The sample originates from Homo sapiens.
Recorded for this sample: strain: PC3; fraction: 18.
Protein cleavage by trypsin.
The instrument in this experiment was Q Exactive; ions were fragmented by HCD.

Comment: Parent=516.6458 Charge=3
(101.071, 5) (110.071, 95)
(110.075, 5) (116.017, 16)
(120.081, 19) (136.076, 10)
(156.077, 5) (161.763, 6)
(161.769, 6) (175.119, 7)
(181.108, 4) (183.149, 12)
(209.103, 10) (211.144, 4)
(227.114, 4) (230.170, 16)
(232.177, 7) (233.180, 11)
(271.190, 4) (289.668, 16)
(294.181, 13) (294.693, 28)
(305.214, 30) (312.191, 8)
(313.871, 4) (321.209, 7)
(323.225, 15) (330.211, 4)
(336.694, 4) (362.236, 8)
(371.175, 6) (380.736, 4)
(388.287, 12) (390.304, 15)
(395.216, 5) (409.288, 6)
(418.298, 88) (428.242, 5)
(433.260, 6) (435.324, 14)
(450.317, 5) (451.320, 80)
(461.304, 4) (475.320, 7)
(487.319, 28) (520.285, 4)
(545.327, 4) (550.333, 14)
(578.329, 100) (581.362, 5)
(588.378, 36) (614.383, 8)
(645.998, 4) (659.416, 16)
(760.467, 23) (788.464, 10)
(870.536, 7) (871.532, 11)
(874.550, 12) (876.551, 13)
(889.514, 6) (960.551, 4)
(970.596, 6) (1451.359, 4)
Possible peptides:
  [TMTpro]-LC[Carbamidomethyl]PLTAHK[TMTpro] - confident
Mods: a TMTpro tag on the N-terminus, carbamidomethylation on C2 and a TMTpro tag on K8
Bond coverage: 6 of 7
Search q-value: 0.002
Species: Homo sapiens
Peptide ends: one end was not made by the enzyme
Assigned peaks: y_1 451.32; y_2 588.38; y_2^2+ 294.69; y_3 659.42; y_3^2+ 330.21; y_4 760.47; y_4^2+ 380.74; y_6 970.60; b_1 418.30; b_2 578.33; b_4 788.46; b_5 889.51; b_6 960.55; a_1 390.30; a_2 550.33; int. AH-CO 181.11; int. PL-CO 183.15; int. AH 209.10; int. PL 211.14; int. PLT-H2O 294.18; int. PLT 312.19; int. C[Carbamidomethyl]PL 371.18; int. PLTAH 520.29; imm H 110.07; cleaved tag 305.21